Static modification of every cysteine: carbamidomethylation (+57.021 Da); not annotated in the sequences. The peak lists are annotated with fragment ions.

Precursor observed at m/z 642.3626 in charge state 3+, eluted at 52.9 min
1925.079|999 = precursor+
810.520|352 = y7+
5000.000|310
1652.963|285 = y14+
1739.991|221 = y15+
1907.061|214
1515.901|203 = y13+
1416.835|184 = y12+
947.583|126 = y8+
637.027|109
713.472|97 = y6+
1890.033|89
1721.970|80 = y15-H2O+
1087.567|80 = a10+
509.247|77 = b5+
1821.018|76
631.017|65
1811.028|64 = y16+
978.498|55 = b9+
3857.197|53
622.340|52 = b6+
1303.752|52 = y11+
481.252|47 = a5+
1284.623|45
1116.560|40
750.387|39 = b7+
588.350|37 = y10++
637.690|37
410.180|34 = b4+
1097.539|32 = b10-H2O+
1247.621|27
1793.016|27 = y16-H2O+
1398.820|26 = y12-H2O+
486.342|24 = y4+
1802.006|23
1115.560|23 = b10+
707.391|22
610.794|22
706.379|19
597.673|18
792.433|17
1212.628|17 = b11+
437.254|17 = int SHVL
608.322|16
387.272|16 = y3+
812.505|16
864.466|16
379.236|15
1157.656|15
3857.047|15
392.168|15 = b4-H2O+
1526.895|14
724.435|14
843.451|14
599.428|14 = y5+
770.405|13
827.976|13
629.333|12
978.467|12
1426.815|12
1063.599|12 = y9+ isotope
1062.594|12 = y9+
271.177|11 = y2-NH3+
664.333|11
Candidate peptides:
1. NASHVLQLDHPNLVVLR [0.99]
Modified residues: none; Theoretical neutral mass: 1924.0643 Da; Precursor error: +0.9 ppm; Intensity explained: 70%; Bond coverage: 14 of 16; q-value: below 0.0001; Protein match: Protein kinase domain-containing protein (EDS130_LOCUS25126, A0A814W305); Location: 87-103; Measured neutral mass: 1924.066 Da; Stretches of unproven order: V15-R17

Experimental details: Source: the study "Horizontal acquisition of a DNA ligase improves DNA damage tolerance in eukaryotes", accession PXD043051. The sample was taken from Adineta vaga. Sample conditions: material: whole animal soluble protein extract. The protease used was trypsin. Mass spectrometer: timsTOF Pro.